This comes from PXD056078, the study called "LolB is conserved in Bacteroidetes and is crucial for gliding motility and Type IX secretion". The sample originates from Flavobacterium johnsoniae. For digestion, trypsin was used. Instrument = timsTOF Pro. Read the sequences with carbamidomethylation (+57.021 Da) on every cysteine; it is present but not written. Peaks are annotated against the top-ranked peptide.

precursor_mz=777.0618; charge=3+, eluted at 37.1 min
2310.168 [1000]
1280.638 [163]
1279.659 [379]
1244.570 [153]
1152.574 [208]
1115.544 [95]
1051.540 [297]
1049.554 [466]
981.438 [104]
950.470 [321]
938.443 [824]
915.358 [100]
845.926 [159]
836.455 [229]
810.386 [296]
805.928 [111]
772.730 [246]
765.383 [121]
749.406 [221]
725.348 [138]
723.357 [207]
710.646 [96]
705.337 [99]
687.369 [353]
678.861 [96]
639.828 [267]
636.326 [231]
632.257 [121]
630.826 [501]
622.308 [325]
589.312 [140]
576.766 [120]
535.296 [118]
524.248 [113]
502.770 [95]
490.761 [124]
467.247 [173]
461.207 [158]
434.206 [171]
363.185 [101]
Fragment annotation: 363.185 is y3+ +SEK; 622.308 is y6+ +STA; 723.357 is y7+ +T; 810.386 is y8+ +S; 938.443 is y9+ +Q; 1051.540 is y10+ +I; 1152.574 is y11+ +T; 1280.638 is y12+ +Q; 636.326 is b5+; 749.406 is b6+ +L; 836.455 is b7+ +S; 950.470 is b8+ +N; 1049.554 is b9+ +V; 589.312 is b10++ +Q; 639.828 is b11++ +T; 705.337 is y7-H2O+; 461.207 is y9-NH3++; 630.826 is b11-H2O++; 687.369 is b12-H2O++; 845.926 is b15-NH3++
Match: RNFFALSNVQTIQSTSTASEK
ID confidence: secure, 99%
Not ruled out: none
Formula: C100H161N29O35
Precursor mass error: -3.2 ppm
Intensity explained: 60%
Backbone bonds with an ion: 12 of 20
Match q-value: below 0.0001
From protein: SusC-like TonB-dependent receptor (Fjoh_2043, A5FI95)
Residues: 572-592
Protein's organism: Flavobacterium johnsoniae
Measured neutral mass: 2328.164 Da
Order taken from the database: R1-A5, S16-A18, S19-K21